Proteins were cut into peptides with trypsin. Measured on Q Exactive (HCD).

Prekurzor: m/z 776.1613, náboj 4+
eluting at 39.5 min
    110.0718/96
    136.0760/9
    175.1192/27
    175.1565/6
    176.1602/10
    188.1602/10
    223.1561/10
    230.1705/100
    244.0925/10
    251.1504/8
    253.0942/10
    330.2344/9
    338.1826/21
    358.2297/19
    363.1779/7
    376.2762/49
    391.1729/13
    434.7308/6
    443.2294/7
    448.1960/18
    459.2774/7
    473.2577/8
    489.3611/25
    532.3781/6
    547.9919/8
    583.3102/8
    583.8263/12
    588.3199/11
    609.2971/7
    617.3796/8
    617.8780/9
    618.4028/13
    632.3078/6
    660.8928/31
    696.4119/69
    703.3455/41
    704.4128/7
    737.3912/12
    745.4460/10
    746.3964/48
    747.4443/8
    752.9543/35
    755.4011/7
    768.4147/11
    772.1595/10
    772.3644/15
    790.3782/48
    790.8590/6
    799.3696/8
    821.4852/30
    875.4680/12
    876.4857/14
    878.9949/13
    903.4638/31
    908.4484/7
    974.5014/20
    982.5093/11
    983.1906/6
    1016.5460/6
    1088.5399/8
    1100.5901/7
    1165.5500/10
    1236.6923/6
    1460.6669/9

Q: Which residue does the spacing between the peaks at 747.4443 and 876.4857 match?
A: Observed difference: 129.0414. Matching residue: glutamate (E). Residue mass: 129.0426.

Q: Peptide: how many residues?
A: Residues: 21.

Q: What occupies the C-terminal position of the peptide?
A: K (lysine).

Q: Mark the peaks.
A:
376.28: y1 +K[TMT6plex]
489.36: y2 +L
618.40: y3 +E
747.44: y4 +E
876.49: y5 +E
617.38: y6²⁺ +K[TMT6plex]
660.89: y7²⁺ +S
696.41: y8²⁺ +A
752.95: y9²⁺ +L
821.49: y10²⁺ +H
547.99: y10³⁺
878.99: y11²⁺ +D
358.23: b1 +[TMT6plex]-Q
459.28: b2 +T
588.32: b3 +E
703.35: b4 +D
790.38: b5 +S
903.46: b6 +L
974.50: b7 +A
1088.54: b8 +N
1460.67: b11 +EQD
799.37: b12²⁺ +H
772.36: b5-H2O
790.86: b12-NH3²⁺
330.23: a1
875.47: a6
223.16: int(HL-CO)
244.09: int(NE)
251.15: int(HL)
253.09: int(DH)
110.07: immonium H
230.17: intact tag
617.88: y6²⁺+i

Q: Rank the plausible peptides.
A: [TMT6plex]-QTEDSLANEQDHLASK[TMT6plex]EEELK[TMT6plex]
Est. probability: 0.99
Alternative assignments: nothing close

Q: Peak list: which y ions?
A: y1, y2, y3, y4, y5, y6, y7, y8, y9, y10 and y11.

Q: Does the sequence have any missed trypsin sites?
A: 1 missed: after K16.

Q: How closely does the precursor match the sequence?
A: Error in ppm: +0.9 (calculated m/z 776.1606).